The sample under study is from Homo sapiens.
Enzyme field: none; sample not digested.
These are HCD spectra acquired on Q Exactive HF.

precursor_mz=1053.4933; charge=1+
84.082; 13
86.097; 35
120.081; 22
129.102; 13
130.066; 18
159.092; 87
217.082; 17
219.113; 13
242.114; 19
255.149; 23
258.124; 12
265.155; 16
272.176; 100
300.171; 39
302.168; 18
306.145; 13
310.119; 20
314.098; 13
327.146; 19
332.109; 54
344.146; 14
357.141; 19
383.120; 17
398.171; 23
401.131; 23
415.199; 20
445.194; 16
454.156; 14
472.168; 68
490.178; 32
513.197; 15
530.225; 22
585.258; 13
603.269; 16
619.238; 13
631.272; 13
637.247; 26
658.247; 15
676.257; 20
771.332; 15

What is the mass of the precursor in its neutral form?
The m/z less the proton mass (1.00728), all multiplied by 1, is 1052.486 Da.

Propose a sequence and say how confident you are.
WIDDTSAFV (0.99)

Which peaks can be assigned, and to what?
  272.176 a2
  159.092 imm W
  332.109 int. DDT
  300.171 b2
  86.097 imm L/I
  120.081 imm F
  530.225 b4
  415.199 b3
  265.155 y2
  445.194 int. IDDT
  771.332 b7-H2O
  344.146 int. IDD
  314.098 int. DDT-H2O
  631.272 b5
  306.145 int. SAF